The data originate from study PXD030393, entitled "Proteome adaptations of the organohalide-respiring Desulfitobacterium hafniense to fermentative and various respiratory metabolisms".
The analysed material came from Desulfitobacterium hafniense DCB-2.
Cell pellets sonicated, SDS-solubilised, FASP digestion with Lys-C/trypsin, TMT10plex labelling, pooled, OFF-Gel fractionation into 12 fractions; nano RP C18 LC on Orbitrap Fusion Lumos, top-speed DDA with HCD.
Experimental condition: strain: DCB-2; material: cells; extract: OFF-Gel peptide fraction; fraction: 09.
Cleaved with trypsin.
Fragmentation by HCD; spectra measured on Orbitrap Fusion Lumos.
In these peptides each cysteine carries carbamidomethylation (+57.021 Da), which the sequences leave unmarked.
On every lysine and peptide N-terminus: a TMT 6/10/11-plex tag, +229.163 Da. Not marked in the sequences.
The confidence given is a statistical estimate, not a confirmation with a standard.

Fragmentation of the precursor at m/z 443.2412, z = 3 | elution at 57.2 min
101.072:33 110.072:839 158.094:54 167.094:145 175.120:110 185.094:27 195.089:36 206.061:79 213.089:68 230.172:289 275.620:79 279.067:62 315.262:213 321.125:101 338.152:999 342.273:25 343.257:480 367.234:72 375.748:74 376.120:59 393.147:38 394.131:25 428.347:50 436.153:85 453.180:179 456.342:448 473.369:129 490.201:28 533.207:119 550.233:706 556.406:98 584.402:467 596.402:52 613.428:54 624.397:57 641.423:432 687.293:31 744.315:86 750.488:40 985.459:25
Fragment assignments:
101.07	Imm-Q
110.07	Imm-H
158.09	y1-NH3
167.09	GH-CO internal
175.12	y1
185.09	PD-CO internal
195.09	GH internal
213.09	PD internal
230.17	cleaved tag
275.62	y4 2+
279.07	DM(diox) internal
315.26	a1
321.13	y2-NH3
338.15	y2
343.26	b1
376.12	PDM(diox) internal
428.35	a2
436.15	y3-NH3
453.18	y3
456.34	b2
533.21	y4-NH3
550.23	y4
556.41	a3
584.40	b3
613.43	a4
624.40	b4-NH3
641.42	b4
687.29	y5
744.32	y6
985.46	y8
Best match: ILQGHPDM(diox)R (confidence 0.90)
Modified residues: dioxidation on M8; Molecular formula: C53[13C]4H95N16[15N]O17S; Mass error: +7.6 ppm; Cleavages seen: 8 of 8; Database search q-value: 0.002; Protein match: Transketolase domain protein (Dhaf_4745, B8FYY8); Species: Desulfitobacterium hafniense; Measured neutral mass: 1326.702 Da